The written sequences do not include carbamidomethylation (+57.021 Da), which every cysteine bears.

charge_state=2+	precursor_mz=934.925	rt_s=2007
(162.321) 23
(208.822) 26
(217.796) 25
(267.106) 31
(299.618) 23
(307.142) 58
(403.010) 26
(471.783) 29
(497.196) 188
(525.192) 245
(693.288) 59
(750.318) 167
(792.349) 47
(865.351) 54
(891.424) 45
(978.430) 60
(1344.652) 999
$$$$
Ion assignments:
307.142  y2 +CK
750.318  y7
865.351  y8 +D
978.430  y9 +I
1344.652  y13
525.192  b4
693.288  b6 +PA
792.349  b7 +V
891.424  b8 +V
497.196  a4
267.106  int. EH
ID: (+42.01)-SEEHPAVVIDNGSGQCK
Est. probability: 90%
Modified residues: acetylation on the N-terminus
Measured neutral mass: 1867.835 Da

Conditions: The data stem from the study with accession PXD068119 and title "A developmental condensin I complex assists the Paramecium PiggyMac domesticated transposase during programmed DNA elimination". Taxon: Paramecium tetraurelia. The study asks how the Paramecium PiggyMac (Pgm) domesticated transposase and its PgmL partners are targeted during programmed DNA elimination. Proximity labelling proteomes of Pgm and PgmL4a revealed condensin I subunits, and immunoprecipitations of a developmental condensin tested its physical links to the cleavage machinery. The sample was digested using trypsin. Acquired on timsTOF Pro 2.